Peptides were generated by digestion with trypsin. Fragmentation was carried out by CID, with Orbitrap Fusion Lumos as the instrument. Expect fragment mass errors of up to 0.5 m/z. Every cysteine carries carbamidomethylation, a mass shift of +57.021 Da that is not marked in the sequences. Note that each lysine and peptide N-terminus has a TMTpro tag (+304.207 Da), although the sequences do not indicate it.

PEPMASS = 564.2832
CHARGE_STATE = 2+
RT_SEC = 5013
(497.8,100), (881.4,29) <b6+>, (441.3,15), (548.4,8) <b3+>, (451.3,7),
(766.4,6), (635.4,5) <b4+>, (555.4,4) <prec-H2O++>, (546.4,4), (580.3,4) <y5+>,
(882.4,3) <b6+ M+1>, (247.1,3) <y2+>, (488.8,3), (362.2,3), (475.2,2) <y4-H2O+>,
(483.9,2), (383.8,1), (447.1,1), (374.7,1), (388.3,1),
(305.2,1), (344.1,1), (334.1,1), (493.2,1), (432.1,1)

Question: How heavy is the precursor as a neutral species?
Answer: 1126.552 Da, calculated as (m/z − 1.00728) × 2.

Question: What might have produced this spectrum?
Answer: {"GSVSMDLD": 0.99}